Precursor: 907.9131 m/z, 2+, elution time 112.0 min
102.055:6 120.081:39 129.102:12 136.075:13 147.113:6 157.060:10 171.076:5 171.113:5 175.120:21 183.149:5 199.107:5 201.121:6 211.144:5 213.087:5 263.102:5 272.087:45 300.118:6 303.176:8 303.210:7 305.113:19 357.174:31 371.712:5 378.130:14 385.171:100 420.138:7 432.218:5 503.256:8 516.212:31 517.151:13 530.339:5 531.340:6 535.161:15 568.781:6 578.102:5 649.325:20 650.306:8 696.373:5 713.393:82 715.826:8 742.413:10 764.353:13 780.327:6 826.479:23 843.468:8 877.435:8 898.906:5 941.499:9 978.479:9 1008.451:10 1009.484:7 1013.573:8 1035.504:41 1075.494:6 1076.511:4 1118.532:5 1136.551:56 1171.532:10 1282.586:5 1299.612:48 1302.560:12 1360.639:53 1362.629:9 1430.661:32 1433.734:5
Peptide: [+27.9949]-GADIMYTGTLDC[+57.0215]WRK
Confidence: 85%
Lower-ranked matches: other (prob. 15%)
Mods: formylation on the N-terminus and carbamidomethylation on C12; Share of listed intensity explained: 52%; Cleavages seen: 12 of 14; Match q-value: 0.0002; Source protein: ADP/ATP translocase 1 (Slc25a4, P48962); Protein positions: 246-260; Protein's organism: Mus musculus; Measured neutral mass: 1813.812 Da
Matched peaks: 385.17: b4, 1136.55: y9, 1299.61: y10, 272.09: b3, 1035.50: y8, 1430.66: y11, 516.21: b5, 357.17: a4, 649.33: y4, 764.35: y5, 136.08: imm Y, 129.10: y1-H2O, 157.06: b2, 978.48: y7, 877.44: y6, 650.31: y10^2, 715.83: y11^2, 303.21: y2, 147.11: y1, 568.78: y9^2, 780.33: b7, 1282.59: y10-NH3, 1118.53: y9-H2O, 898.91: precursor-H2O^2

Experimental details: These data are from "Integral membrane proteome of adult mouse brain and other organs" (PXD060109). The biological material was derived from Mus musculus. The sample: genotype: wild type; material: skeletal muscle; extract: integral membrane fraction (carbonate-extracted); time: adult. The proteins had been digested by trypsin.